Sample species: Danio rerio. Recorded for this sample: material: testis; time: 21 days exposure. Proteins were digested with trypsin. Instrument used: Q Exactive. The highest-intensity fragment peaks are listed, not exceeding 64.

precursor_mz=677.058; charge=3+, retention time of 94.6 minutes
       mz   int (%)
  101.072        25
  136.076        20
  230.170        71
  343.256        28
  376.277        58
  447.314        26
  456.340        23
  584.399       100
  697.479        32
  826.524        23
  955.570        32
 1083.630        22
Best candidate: [TMT6plex]-ILQLEEQLEQEAK[TMT6plex]
How sure: fairly high, 90%
Mods: a TMT 6/10/11-plex tag on the N-terminus and a TMT 6/10/11-plex tag on K13
Molecular formula: C84[13C]8H155N19[15N]2O29
Calculated mass: 2028.1509 Da
Explained intensity: 96%
Species: Danio rerio
Ion assignments:
Q immonium	101.072
intact tag	230.170
b1+	343.256
y1+	376.277
y2+	447.314
b2+	456.340
b3+	584.399
b4+	697.479
b5+	826.524
b6+	955.570
b7+	1083.630